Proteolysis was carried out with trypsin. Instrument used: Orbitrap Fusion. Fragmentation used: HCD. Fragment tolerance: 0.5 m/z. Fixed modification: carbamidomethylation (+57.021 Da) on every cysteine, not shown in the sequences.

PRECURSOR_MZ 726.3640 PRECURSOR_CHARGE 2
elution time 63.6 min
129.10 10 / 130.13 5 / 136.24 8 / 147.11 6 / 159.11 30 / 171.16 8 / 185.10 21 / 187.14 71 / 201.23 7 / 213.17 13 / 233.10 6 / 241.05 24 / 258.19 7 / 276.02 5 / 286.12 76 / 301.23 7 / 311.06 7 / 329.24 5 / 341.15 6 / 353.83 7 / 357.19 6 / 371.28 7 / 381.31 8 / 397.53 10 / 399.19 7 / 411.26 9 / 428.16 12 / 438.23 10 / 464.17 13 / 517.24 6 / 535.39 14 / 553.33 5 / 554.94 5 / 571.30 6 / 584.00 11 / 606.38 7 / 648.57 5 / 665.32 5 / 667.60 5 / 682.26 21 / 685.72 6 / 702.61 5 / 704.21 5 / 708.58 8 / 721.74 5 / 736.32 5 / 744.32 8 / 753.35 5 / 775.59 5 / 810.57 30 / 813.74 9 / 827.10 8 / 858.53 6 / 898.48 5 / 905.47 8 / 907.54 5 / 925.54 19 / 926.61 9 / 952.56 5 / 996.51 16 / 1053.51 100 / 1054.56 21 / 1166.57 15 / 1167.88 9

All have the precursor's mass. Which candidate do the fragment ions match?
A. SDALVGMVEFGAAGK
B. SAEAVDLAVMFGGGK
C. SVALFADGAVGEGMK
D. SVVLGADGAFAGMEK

D. The number of matched b and y ions is 1 for A, 2 for B, 6 for C and 15 for D.

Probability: 0.99
Fragment matches:
129.10: y(1)-H2O+
147.11: y(1)+
159.11: a(2)+
187.14: b(2)+
276.02: y(2)+
286.12: b(3)+
371.28: a(4)+
381.31: b(4)-H2O+
399.19: b(4)+
428.16: a(5)+
438.23: b(5)-H2O+
464.17: y(4)+
517.24: y(5)-H2O+
535.39: y(5)+
584.00: y(12)++
665.32: y(6)-NH3+
682.26: y(6)+
736.32: y(7)-NH3+
753.35: y(7)+
810.57: y(8)+
907.54: y(9)-H2O+
925.54: y(9)+
926.61: y(9)+ iso1
996.51: y(10)+
1053.51: y(11)+
1054.56: y(11)+ iso1
1166.57: y(12)+